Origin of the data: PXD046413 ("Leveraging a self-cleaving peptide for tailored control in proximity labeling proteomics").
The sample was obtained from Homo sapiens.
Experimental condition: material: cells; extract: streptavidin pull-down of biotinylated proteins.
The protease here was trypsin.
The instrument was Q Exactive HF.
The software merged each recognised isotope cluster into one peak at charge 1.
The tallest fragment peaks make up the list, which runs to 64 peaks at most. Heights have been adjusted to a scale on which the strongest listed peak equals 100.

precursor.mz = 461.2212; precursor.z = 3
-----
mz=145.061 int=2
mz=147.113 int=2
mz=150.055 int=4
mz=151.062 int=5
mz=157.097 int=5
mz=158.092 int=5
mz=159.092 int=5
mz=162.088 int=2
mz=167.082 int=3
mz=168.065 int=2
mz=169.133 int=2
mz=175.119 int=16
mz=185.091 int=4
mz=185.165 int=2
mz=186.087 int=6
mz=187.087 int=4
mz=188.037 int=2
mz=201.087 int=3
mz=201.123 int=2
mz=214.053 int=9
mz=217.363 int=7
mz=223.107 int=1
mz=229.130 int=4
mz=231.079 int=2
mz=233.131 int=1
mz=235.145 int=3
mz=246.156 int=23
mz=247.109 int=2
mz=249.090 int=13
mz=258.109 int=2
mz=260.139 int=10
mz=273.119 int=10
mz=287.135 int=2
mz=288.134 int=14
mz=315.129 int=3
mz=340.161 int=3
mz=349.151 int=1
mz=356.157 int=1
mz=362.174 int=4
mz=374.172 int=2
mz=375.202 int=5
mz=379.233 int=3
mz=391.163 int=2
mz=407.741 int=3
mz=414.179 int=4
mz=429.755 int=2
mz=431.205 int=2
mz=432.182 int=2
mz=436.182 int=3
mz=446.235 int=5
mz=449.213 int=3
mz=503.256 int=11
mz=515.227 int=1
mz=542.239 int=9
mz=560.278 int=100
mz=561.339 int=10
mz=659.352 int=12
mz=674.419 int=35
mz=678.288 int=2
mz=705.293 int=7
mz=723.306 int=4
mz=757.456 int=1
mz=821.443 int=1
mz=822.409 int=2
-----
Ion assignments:
SG internal	145.061
VG internal	157.097
y1-NH3	158.092
immonium W	159.092
y1	175.119
GQ internal	186.087
AE internal	201.087
y2-NH3	229.130
y2	246.156
GAE internal	258.109
a2	260.139
SGQ internal	273.119
b2	288.134
GGAE internal	315.129
GQY internal	349.151
y3	375.202
b4-H2O	414.179
b4	432.182
SGQY internal	436.182
y4	446.235
y5	503.256
b5-H2O	542.239
y6	560.278
y7	659.352
b6-H2O	705.293
b6	723.306
y8	822.409
ID: TWSGQYVGGAEAR, confident, 99%
PTMs: none | Chemical formula: C60H88N18O20 | Calculated monoisotopic mass: 1380.6422 Da | Mass error: -0.3 ppm | Bond coverage: 10 of 12 | Source protein: Streptavidin (P22629) | Position in protein: 115-127 | Protein's organism: Streptomyces avidinii | Precursor neutral mass: 1380.642 Da | Order not fixed by the main ion series: T1-W2, S3-G4